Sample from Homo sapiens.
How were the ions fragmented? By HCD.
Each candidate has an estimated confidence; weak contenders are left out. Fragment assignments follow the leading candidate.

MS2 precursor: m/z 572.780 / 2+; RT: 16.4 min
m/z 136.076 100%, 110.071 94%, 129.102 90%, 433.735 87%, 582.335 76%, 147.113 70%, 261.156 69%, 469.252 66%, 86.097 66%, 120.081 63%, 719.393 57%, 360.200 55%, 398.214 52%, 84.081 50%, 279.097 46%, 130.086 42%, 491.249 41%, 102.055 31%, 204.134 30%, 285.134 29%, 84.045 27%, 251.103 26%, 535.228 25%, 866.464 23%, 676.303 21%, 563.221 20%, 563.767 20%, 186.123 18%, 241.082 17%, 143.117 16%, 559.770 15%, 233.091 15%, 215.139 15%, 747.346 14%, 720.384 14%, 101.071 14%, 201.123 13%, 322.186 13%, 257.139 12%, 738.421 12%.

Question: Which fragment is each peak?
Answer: 84.08 -> K-NH3 immonium | 86.10 -> L/I immonium | 110.07 -> H immonium | 120.08 -> F immonium | 129.10 -> y1-H2O | 130.09 -> y1-NH3 | 136.08 -> Y immonium | 147.11 -> y1 | 186.12 -> y2-H2O | 204.13 -> y2 | 251.10 -> a2 | 257.14 -> internal-FH-CO | 261.16 -> y3 | 279.10 -> b2 | 285.13 -> internal-FH | 322.19 -> internal-HLA | 360.20 -> y7 2+ | 398.21 -> y4 | 433.74 -> y8 2+ | 469.25 -> y5 | 491.25 -> y9 2+ | 535.23 -> a4 | 563.22 -> b4 | 582.34 -> y6 | 676.30 -> b5 | 719.39 -> y7 | 747.35 -> b6 | 866.46 -> y8

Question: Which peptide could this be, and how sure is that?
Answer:
* YDFHLAHGGK [0.99]

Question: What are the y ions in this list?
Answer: y1, y2, y3, y4, y5, y6, y7, y8 and y9.

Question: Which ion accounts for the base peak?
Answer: The ion at m/z 136.076 is Y immonium, corresponding to the immonium ion of tyrosine.

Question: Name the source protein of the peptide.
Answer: Aminomethyltransferase, mitochondrial (AMT, P48728), residues 39 to 48.